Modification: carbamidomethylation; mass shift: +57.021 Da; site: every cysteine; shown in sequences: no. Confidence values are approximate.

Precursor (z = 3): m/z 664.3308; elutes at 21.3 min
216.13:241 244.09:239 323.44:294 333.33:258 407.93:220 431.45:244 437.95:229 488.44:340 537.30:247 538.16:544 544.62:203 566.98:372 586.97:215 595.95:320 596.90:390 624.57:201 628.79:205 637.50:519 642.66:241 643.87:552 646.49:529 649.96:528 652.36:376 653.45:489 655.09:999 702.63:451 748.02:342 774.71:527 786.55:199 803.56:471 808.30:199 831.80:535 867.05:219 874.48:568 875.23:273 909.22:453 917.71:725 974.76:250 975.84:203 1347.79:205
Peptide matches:
- IGDTDLAGMSSEQVAQ[Deamidated]VLR | tentative
Observed mass: 1989.971 Da
Peaks accounted for:
407.93,y7++
437.95,b9++
624.57,y11++
653.45,y12++ or b13++
702.63,b14++
874.48,b9
909.22,b18++

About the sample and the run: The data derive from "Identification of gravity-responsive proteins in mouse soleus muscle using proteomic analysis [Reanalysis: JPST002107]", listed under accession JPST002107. The sample is from Mus musculus. Protein cleavage by trypsin. Spectra were recorded on LTQ Orbitrap Elite using CID fragmentation. Fragment m/z values are accurate only to about 0.5.